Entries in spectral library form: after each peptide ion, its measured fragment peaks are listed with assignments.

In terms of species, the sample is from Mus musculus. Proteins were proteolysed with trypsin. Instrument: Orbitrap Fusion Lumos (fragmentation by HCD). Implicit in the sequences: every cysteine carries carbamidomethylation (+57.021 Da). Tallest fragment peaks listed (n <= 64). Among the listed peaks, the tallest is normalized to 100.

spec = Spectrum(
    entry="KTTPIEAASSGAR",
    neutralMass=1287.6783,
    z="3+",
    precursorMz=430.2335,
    x=[129.101, 130.085, 131.081, 143.081, 147.112, 158.092, 159.076, 173.128, 173.487, 173.506, 175.118, 183.148, 200.631, 208.953, 211.143, 212.139, 229.129, 230.118, 246.155, 255.144, 257.173, 265.158, 272.171, 286.149, 287.170, 303.177, 313.187, 331.197, 335.692, 340.187, 373.184, 390.209, 398.757, 410.239, 411.225, 412.220, 428.250, 441.226, 442.213, 459.231, 460.219, 477.241, 497.310, 505.314, 513.338, 523.322, 529.310, 530.271, 541.334, 548.279, 586.329, 601.304, 619.316, 626.349, 634.357, 647.321, 652.366, 660.332, 670.376, 712.341, 723.403, 730.349, 741.416, 748.359],
    abundance=[21.21, 5.08, 5.50, 4.66, 8.14, 9.71, 5.28, 4.44, 9.48, 4.40, 25.39, 10.21, 10.27, 6.19, 9.88, 5.56, 4.56, 4.38, 4.40, 20.25, 5.05, 5.90, 4.51, 9.41, 5.41, 29.20, 5.58, 14.46, 4.47, 11.75, 6.50, 46.36, 4.37, 8.12, 8.47, 12.68, 18.82, 11.17, 4.95, 6.76, 6.33, 100.00, 5.22, 4.96, 4.52, 7.15, 9.69, 6.98, 25.00, 52.57, 9.25, 9.30, 41.64, 4.91, 5.15, 5.01, 7.66, 4.59, 38.41, 5.43, 6.57, 14.01, 17.60, 21.54],
    ion=["", "", "internal AS-28", "internal AA", "", "y1-17", "internal AS", "", "", "", "y1", "internal PI-28", "", "", "internal PI", "b2-18", "y2-17", "y5-18^2", "y2", "", "", "", "", "y3-17", "", "y3", "b3-18", "b3", "b6^2", "internal PIE", "y4-17", "y4", "", "b4-18", "b4-17", "", "b4", "", "", "y5-18", "y5-17", "y5", "", "", "a5", "b5-18", "", "y11^2", "b5", "y6", "", "y7-18", "y7", "", "", "", "b6-18", "", "b6", "", "b7-18", "y8-18", "b7", "y8"]
)
Reliability: confident, 99%

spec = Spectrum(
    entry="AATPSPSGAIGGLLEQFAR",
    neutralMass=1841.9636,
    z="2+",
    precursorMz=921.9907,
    x=[127.713, 147.112, 149.462, 157.096, 159.091, 173.497, 175.118, 185.091, 199.108, 208.945, 210.024, 299.318, 313.152, 343.207, 360.198, 473.279, 500.259, 521.289, 586.369, 609.414, 610.319, 650.322, 708.385, 763.413, 799.480, 800.433, 800.931, 823.995, 841.936, 850.952, 870.525, 933.512, 939.496, 990.538, 1103.626, 1174.665, 1231.688, 1232.677, 1415.765, 1599.882, 1719.095],
    abundance=[7.81, 13.32, 31.15, 11.07, 17.46, 71.39, 17.55, 15.83, 10.18, 10.24, 14.07, 10.16, 18.08, 12.52, 13.44, 11.88, 10.88, 15.61, 20.86, 12.13, 12.41, 15.42, 100.00, 13.95, 19.91, 52.64, 62.99, 13.95, 14.18, 27.69, 28.81, 21.28, 13.26, 85.11, 39.23, 13.43, 16.94, 13.16, 39.31, 14.01, 13.79],
    ion=["", "", "", "internal PS-28", "", "", "y1", "internal PS", "internal TP", "", "", "", "internal PSGA", "", "", "", "", "y4", "", "", "", "y5", "y14^2", "y6", "", "y16^2", "y16^2 13C", "", "y17-18^2", "y17^2", "", "y8", "", "y9", "y10", "y11", "y12", "", "y14", "", ""]
)
Reliability: confident, 99%

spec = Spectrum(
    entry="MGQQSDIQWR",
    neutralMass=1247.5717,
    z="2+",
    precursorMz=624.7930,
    x=[120.080, 129.066, 129.102, 136.076, 138.055, 147.112, 161.074, 173.485, 173.504, 175.118, 178.053, 186.087, 189.069, 195.076, 204.086, 206.095, 210.024, 213.086, 221.128, 231.097, 240.098, 241.081, 249.122, 259.092, 291.045, 314.145, 317.127, 331.074, 332.192, 334.155, 357.091, 360.156, 361.198, 388.149, 399.185, 442.160, 445.186, 471.185, 472.233, 489.193, 489.258, 513.249, 513.741, 521.758, 522.259, 542.330, 598.790, 599.350, 602.341, 648.349, 656.373, 717.367, 732.356, 743.405, 804.400, 844.454, 907.474, 914.447, 915.438, 932.462, 991.521, 1043.502, 1045.597, 1117.542],
    abundance=[48.36, 7.67, 19.19, 7.24, 7.50, 12.43, 8.22, 37.04, 35.23, 27.64, 25.20, 12.50, 12.13, 7.45, 7.23, 9.27, 22.42, 10.11, 15.78, 23.73, 13.96, 16.85, 9.77, 30.08, 11.22, 6.67, 28.20, 21.09, 19.49, 11.14, 13.16, 6.64, 34.13, 8.65, 6.52, 7.22, 6.56, 11.25, 7.97, 8.40, 34.55, 8.12, 8.17, 21.06, 23.12, 10.35, 6.68, 18.57, 45.39, 6.79, 54.49, 40.67, 8.25, 77.44, 100.00, 51.27, 11.98, 7.17, 18.53, 67.58, 32.54, 8.17, 15.70, 22.50],
    ion=["", "", "", "", "", "", "a2", "", "", "y1", "", "", "b2", "", "", "", "", "", "", "", "", "", "", "", "", "internal GQQ", "b3", "", "", "", "", "", "y2", "", "", "", "b4", "", "y3-17", "", "y3", "", "", "y8-18^2", "y8-18^2 13C", "", "", "", "y4", "", "", "y5", "", "", "y6", "", "", "y7-18", "y7-17", "y7", "", "", "", "y9"]
)
Reliability: confident, 99%